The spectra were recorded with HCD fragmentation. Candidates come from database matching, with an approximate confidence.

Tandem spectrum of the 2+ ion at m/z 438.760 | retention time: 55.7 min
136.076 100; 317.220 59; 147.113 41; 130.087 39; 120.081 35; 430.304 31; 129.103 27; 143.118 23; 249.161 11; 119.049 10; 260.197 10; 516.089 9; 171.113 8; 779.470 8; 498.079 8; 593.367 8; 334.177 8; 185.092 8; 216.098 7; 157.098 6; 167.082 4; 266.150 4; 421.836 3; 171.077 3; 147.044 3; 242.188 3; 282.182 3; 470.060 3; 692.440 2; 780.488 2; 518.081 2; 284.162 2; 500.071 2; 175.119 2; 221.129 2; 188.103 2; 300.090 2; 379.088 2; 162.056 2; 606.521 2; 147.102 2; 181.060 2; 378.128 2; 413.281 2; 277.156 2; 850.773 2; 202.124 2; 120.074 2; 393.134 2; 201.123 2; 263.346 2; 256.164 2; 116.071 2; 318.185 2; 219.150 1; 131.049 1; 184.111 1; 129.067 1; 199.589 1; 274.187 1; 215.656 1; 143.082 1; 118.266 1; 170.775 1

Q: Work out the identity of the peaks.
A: 147.113 [y1 +K], 260.197 [y2 +L], 317.220 [y3 +G], 430.304 [y4 +I], 215.656 [y4²⁺], 593.367 [y5 +Y], 692.440 [y6 +V], 779.470 [y7 +S], 185.092 [b2 +PS], 284.162 [b3 +V], 129.103 [y1-H2O], 130.087 [y1-NH3], 242.188 [y2-H2O], 413.281 [y4-NH3], 167.082 [b2-H2O], 266.150 [b3-H2O], 157.098 [a2], 256.164 [a3], 143.118 [internal-IG-CO], 171.113 [internal-IG], 249.161 [internal-YI-CO], 277.156 [internal-YI], 334.177 [internal-YIG], 136.076 [Y immonium]

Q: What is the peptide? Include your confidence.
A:
1. PSVYIGLK: high, 90%